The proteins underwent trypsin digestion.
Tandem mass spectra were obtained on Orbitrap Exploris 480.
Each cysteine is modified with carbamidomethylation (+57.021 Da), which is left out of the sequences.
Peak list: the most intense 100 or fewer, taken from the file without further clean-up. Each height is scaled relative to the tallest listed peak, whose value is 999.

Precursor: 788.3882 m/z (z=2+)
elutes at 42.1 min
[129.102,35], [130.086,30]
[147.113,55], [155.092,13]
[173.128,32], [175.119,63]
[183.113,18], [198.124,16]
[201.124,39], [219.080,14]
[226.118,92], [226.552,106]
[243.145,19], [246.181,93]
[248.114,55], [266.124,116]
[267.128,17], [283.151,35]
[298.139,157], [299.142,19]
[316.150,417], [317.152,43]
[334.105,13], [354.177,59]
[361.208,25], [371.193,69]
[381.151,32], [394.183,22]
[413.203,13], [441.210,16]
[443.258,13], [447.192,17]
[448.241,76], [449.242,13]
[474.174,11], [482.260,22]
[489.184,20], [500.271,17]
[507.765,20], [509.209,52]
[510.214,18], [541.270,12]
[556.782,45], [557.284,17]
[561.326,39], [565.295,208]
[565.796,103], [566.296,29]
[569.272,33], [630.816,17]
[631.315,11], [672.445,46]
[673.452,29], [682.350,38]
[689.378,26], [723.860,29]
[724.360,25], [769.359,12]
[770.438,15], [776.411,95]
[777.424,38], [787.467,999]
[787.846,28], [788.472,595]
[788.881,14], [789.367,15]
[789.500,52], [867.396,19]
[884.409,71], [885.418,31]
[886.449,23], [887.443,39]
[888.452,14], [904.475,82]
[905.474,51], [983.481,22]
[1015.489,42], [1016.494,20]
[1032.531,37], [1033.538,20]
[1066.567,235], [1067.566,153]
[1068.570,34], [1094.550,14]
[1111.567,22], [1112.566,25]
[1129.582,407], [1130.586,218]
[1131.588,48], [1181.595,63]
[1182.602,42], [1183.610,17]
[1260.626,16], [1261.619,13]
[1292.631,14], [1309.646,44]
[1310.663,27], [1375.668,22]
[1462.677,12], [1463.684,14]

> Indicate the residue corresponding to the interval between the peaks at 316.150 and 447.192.
Spacing 131.042 -> methionine (M), residue mass 131.040.

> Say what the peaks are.
147.113 [y1 +K]; 246.181 [y2 +V]; 361.208 [y3 +D]; 448.241 [y4 +S]; 561.326 [y5 +I]; 689.378 [y6 +Q]; 776.411 [y7 +S]; 904.475 [y8 +Q]; 1032.531 [y9 +Q]; 1129.582 [y10 +P]; 565.295 [y10++]; 1260.626 [y11 +M]; 630.816 [y11++]; 1375.668 [y12 +D]; 1462.677 [y13 +S]; 201.124 [b2 +LS]; 316.150 [b3 +D]; 447.192 [b4 +M]; 129.102 [y1-H2O]; 130.086 [y1-NH3]; 887.443 [y8-NH3]; 507.765 [y9-H2O++]; 1111.567 [y10-H2O]; 1112.566 [y10-NH3]; 556.782 [y10-NH3++]; 183.113 [b2-H2O]; 298.139 [b3-H2O]; 173.128 [a2]; 198.124 [int PQ-CO]; 226.118 [int PQ]; 334.105 [int SDM]; 354.177 [int PQQ]; 441.210 [int PQQS]; 569.272 [int PQQSQ]; 682.350 [int PQQSQI]; 299.142 [b3-H2O M+1]; 317.152 [b3 M+1]; 449.242 [y4 M+1]; 557.284 [y10-NH3++ M+1]; 565.796 [y10++ M+1]; 566.296 [y10++ M+2]; 631.315 [y11++ M+1]; 888.452 [y8-NH3 M+1]; 905.474 [y8 M+1]; 1033.538 [y9 M+1]; 1130.586 [y10 M+1]; 1131.588 [y10 M+2]; 1261.619 [y11 M+1]; 1463.684 [y13 M+1]

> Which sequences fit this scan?
#1 LSDMPQQSQISDVK (99%)

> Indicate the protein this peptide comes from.
S-layer protein (Ferpe_0956, H9UC23), residues 95 to 108.

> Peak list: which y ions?
y1, y2, y3, y4, y5, y6, y7, y8, y9, y10, y11, y12 and y13.